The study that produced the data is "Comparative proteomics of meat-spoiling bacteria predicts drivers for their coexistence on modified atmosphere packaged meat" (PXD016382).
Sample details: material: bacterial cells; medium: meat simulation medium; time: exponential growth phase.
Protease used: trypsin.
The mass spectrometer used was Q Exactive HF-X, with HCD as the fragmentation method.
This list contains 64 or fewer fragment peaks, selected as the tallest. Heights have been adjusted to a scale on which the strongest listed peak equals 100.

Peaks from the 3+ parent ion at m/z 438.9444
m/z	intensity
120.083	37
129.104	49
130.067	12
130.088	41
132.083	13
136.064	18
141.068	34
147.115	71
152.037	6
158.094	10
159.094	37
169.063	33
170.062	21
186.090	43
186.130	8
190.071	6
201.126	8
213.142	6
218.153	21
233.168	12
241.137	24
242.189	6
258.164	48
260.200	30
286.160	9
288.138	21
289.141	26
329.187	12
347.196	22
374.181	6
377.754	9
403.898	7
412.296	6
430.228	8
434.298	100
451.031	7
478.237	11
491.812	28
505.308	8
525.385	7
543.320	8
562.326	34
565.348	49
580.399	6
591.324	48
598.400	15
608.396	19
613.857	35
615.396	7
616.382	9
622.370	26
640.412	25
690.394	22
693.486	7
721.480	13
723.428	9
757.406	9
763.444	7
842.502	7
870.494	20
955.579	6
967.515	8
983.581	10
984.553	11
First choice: KLIGIDLGGTTVK
ID confidence: high, 99%
Modifications: none; Chemical formula: C59H107N15O18; Monoisotopic mass: 1313.7919 Da; Intensity explained: 19%; Backbone bonds with an ion: 7 of 12; From protein: Glucokinase (RAK27_06255, A0AAW9JSJ6); Position in protein: 4-16; Neutral mass: 1313.811 Da
Assignments:
* 147.115 = y1
* 505.308 = y5
* 562.326 = y6
* 242.189 = b2
* 412.296 = b4
* 525.385 = b5
* 640.412 = b6
* 129.104 = y1-H2O
* 130.088 = y1-NH3